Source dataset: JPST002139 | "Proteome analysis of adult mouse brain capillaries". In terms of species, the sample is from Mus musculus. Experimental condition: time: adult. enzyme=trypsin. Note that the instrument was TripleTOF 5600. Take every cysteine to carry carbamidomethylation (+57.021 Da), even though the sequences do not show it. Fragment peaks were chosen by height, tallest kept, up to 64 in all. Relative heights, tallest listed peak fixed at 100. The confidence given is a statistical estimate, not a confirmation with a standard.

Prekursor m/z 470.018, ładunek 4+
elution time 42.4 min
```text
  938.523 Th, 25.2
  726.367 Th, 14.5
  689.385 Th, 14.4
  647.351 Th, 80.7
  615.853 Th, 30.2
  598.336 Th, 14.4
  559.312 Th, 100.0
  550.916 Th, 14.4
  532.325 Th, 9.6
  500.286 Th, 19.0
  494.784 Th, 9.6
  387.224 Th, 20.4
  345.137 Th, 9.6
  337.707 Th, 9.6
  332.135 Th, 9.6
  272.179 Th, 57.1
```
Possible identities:
#1 ARPVLHVSQEIFIDPR	probable
Formula: C85H137N25O23
Cleavages seen: 5 of 15
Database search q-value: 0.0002
From protein: Integrin alpha-7 (Itga7, Q61738)
Species: Mus musculus
Precursor neutral mass: 1876.043 Da
Residues whose order the peaks leave open: A1-H6, V7-Q9, I13-R16
Fragment annotation: 337.707 b6++, 494.784 b9++, 500.286 y4, 559.312 b10++, 615.853 b11++, 647.351 y5, 689.385 b12++